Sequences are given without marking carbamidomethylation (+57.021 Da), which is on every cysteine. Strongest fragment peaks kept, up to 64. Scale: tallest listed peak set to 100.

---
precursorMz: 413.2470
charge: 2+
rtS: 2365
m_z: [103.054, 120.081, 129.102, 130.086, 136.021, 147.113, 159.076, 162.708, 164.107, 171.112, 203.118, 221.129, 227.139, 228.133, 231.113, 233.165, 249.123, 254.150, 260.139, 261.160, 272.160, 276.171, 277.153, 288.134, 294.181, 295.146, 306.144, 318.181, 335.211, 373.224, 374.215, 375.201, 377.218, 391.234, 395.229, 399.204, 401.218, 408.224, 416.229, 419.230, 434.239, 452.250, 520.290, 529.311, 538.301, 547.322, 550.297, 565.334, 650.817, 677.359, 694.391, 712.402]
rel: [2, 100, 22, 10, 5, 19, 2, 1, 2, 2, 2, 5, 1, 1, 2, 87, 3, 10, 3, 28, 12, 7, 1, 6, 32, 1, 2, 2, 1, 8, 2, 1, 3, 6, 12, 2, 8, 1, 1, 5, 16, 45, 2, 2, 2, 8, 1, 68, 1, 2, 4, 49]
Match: IFIGTFK (high)
Chemical formula: C42H64N8O9
Calculated mass: 824.4796 Da
Precursor error: -0.2 ppm
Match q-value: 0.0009
Order not shown by the fragments: none
Peak labels: 120.081 is Imm-F; 129.102 is y(1)-H2O; 130.086 is y(1)-NH3; 147.113 is y(1); 159.076 is int. GT; 171.112 is int. IG; 221.129 is int. TF-CO; 231.113 is int. TF-H2O; 233.165 is a(2); 249.123 is int. TF; 254.150 is int. IGT-H2O; 261.160 is b(2); 272.160 is int. IGT; 276.171 is y(2)-H2O; 277.153 is y(2)-NH3; 288.134 is int. GTF-H2O; 294.181 is y(2); 306.144 is int. GTF; 318.181 is int. FIG; 377.218 is y(3)-H2O; 395.229 is y(3); 419.230 is int. FIGT; 434.239 is y(4)-H2O; 452.250 is y(4); 547.322 is y(5)-H2O; 565.334 is y(5); 694.391 is y(6)-H2O; 712.402 is y(6)

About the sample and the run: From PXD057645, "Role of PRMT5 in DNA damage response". Sample origin: Homo sapiens. Protease used: trypsin. Fragmentation was carried out by HCD, with Orbitrap Exploris 240 as the instrument.